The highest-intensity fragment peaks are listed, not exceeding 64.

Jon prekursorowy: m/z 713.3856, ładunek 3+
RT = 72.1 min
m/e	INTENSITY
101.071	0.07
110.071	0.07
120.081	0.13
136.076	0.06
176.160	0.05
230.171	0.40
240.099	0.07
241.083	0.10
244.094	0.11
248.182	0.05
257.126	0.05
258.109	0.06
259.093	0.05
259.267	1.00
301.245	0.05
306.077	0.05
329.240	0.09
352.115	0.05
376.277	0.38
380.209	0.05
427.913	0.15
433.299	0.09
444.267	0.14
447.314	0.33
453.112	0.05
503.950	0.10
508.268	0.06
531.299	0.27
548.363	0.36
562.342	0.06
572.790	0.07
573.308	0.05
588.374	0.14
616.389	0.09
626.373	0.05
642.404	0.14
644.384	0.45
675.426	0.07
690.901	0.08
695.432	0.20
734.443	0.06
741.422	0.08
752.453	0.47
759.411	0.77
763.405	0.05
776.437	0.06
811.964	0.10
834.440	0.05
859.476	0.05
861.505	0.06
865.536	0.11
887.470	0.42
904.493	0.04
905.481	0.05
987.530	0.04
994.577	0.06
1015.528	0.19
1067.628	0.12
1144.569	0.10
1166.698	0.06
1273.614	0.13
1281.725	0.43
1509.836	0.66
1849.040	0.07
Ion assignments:
376.277  y1 +K(tmt)
447.314  y2 +A
548.363  y3 +T
695.432  y4 +F
752.453  y5 +G
865.536  y6 +L
994.577  y7 +E
329.240  b1 +(tmt)-V
444.267  b2 +D
531.299  b3 +S
644.384  b4 +L
759.411  b5 +D
887.470  b6 +Q
1015.528  b7 +Q
1144.569  b8 +E
1273.614  b9 +E
734.443  y5-H2O
626.373  b4-H2O
301.245  a1
616.389  a4
859.476  a6
987.530  a7
240.099  int QE-H2O
241.083  int EE-H2O
244.094  int DQ
257.126  int QQ
258.109  int QE
259.093  int EE
101.071  immonium Q
120.081  immonium F
230.171  intact tag
Rank 1: (tmt)-VDSLDQQEELGFTAK(tmt) [confident]
Formula: C88[13C]8H154N20[15N]2O32; Error: +1.9 ppm; Protein match: DNA ligase (ligA, O31498); Organism: Bacillus subtilis; Order taken from the database: none

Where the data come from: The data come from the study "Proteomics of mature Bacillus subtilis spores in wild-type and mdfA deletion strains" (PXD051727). Origin (species): Bacillus subtilis PY79. Digestion enzyme: trypsin. These spectra were measured on Orbitrap Fusion.